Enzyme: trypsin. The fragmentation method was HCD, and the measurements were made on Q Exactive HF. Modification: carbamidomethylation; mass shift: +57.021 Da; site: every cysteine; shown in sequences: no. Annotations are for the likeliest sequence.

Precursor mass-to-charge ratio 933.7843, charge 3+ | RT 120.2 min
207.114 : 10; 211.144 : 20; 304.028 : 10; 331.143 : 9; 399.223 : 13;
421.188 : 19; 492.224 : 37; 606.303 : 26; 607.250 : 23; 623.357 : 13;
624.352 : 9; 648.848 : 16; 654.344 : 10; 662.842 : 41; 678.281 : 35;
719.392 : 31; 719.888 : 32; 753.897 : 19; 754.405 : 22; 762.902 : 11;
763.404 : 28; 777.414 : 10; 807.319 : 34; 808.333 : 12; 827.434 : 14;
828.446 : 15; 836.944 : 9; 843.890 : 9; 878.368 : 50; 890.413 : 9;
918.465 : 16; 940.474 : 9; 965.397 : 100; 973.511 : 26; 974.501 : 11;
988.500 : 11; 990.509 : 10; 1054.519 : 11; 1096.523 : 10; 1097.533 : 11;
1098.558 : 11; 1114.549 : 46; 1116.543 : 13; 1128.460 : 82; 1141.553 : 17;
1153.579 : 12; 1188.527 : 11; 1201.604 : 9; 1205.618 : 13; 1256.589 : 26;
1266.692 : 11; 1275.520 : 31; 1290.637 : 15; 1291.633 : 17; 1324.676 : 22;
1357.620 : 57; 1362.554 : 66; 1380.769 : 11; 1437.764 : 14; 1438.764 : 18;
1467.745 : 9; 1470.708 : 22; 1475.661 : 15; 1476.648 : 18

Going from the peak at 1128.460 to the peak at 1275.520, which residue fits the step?
The gap comes to 147.060. The residue that fits is phenylalanine (F), residue mass 147.068.

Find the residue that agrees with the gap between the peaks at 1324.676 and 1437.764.
Measured gap 113.088 versus residue mass 113.084: a match to leucine or isoleucine (L/I).

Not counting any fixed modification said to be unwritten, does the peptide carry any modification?
No.

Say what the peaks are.
211.144,PL internal
421.188,y4
492.224,y5
606.303,b10²⁺
607.250,y6
623.357,b5-H2O
624.352,b5-NH3
654.344,b11-NH3²⁺
662.842,b11²⁺
678.281,y7
719.392,b12²⁺
719.888,b12²⁺ isotope
753.897,b13-H2O²⁺
754.405,b13-NH3²⁺
762.902,b13²⁺
807.319,y8
827.434,b14-H2O²⁺
878.368,y9
965.397,y10
988.500,b17-NH3²⁺
1096.523,b9-H2O
1097.533,b9-NH3
1114.549,b9
1128.460,y11
1275.520,y12
1324.676,b11
1362.554,y13
1437.764,b12
1438.764,b12 isotope
1475.661,y14

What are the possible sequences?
{"LKVYHDQTEPLISFYSAEADAGGCK": 0.99}

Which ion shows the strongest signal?
The annotation at m/z 965.397 is y10, which stands for the last 10 residues (SAEADAGGCK), charge 1+.

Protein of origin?
Adenylate kinase (adk, A0A9E4U0F0, Candidatus Thiodiazotropha), residues 168 to 192.

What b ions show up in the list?
b9, b10, b11, b12 and b13.

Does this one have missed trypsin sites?
Uncut after K2; total 1.